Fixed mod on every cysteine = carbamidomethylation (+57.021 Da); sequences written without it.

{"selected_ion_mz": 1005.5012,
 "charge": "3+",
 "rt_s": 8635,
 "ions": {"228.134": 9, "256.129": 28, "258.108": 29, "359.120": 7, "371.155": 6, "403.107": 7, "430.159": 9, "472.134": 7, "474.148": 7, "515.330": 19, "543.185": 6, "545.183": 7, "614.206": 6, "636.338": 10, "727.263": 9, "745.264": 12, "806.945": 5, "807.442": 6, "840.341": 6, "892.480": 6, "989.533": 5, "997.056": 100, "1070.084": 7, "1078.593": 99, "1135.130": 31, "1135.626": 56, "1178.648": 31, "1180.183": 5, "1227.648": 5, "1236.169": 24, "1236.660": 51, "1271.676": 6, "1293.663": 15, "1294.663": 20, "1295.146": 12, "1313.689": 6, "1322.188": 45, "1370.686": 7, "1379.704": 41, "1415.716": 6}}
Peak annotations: y(4) (515.330), y(10) (1271.676), y(10)++ (636.338), y(13)++ (806.945), y(17)++ (997.056), y(18)++ (1078.593), y(19)++ (1135.130), y(20)++ (1178.648), y(21)++ (1236.169), y(22)++ (1293.663), y(23)++ (1322.188), y(24)++ (1379.704), y(18)-NH3++ (1070.084), y(21)-NH3++ (1227.648), y(23)-NH3++ (1313.689), y(24)-H2O++ (1370.686), int(VQ) (228.134), int(NED) (359.120), int(DGDD) (403.107), y(13)++ isotope (807.442), y(19)++ isotope (1135.626)
First choice: AAGGDGDDSLYPIAVLIDELRNEDVQLR
Probability correct: 90%
Modified residues: none; Calculated mass: 3013.4993 Da; Precursor error: -5.8 ppm; Source protein: Protein phosphatase 2, regulatory subunit A, beta (Ppp2r1b, A0A8C2N0K7); Protein positions: 13-40; Precursor neutral mass: 3013.482 Da; Termini: one end was not made by the enzyme

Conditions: Species: Cricetulus griseus. Sample conditions: strain: CHO-K1 (monoclonal antibody producing); material: cells; medium: SFM-II; treatment: 37 °C (no shift). The sample was digested using trypsin. How were the spectra acquired? On Orbitrap Eclipse, using HCD.